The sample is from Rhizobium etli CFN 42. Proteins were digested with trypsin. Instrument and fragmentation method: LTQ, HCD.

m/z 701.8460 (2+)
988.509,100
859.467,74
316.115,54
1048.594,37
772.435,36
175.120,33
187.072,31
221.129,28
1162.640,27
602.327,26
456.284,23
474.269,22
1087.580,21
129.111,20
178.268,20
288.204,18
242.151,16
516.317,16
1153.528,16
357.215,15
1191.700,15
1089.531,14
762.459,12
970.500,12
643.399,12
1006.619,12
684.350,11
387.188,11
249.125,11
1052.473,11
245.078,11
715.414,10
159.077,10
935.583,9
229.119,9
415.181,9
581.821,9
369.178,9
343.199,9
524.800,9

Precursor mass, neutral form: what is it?
Using (m/z − 1.00728) × 2, the mass is 1401.677 Da.

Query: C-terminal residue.
That is arginine (R).

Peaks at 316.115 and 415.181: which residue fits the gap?
A residue mass of 99.068, that of valine (V), matches the observed gap of 99.066.

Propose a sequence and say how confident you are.
ADEVESGLQGEIR
Certainty: 99%

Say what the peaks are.
m/z 175.12: y1
m/z 288.20: y2
m/z 474.27: y4
m/z 602.33: y5
m/z 715.41: y6
m/z 772.44: y7
m/z 859.47: y8
m/z 988.51: y9
m/z 1087.58: y10
m/z 187.07: b2
m/z 316.12: b3
m/z 415.18: b4
m/z 970.50: y9-H2O
m/z 159.08: a2
m/z 387.19: a4
m/z 229.12: int EV
m/z 242.15: int LQ
m/z 245.08: int DE

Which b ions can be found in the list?
b2, b3 and b4.